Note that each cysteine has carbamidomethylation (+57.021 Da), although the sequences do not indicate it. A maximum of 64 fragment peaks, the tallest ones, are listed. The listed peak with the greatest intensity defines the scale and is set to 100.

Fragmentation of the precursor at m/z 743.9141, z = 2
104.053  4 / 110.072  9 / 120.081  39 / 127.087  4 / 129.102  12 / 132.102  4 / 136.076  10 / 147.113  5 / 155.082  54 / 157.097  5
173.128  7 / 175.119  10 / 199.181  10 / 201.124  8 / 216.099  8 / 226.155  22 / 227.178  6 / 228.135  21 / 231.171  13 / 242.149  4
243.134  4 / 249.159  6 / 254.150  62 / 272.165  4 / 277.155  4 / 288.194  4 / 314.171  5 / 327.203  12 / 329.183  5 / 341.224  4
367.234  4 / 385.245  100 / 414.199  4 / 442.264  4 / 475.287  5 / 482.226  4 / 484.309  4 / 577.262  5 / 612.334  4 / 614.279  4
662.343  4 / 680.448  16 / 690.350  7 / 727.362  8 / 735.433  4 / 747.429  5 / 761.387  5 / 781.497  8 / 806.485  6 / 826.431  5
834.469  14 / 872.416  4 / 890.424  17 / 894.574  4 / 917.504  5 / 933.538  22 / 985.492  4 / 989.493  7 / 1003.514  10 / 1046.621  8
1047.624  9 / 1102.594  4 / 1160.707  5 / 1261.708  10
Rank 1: YIDQGIAELVPGVL
Confidence in the match: 0.99
Not ruled out: none
Theoretical neutral mass: 1485.8079 Da | Precursor error: +3.9 ppm | Explained intensity: 40% | Cleavages seen: 10 of 13 | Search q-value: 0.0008 | Organism: Homo sapiens | Order not fixed by the main ion series: Y1-I2, D3-G5
What each peak is:
385.245: y4
254.150: VPG internal
890.424: b8
231.171: y2
136.076: Y immonium
1003.514: b9
690.350: b6
249.159: a2
577.262: b5
314.171: IAE internal
761.387: b7
872.416: b8-H2O
1102.594: b10
484.309: y5
277.155: b2
414.199: IDQG internal
132.102: y1
288.194: y3
985.492: b9-H2O
367.234: y4-H2O
242.149: GIA internal

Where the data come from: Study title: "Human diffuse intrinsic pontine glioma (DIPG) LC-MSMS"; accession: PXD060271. Species sampled: Homo sapiens. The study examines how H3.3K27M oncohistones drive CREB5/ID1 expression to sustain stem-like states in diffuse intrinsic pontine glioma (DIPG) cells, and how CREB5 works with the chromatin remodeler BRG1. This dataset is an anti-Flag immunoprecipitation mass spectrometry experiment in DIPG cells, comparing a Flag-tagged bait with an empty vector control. Sample conditions: material: cells; extract: anti-Flag immunoprecipitation. Digestion protease: trypsin. Note that the data were acquired on Q Exactive HF with HCD fragmentation.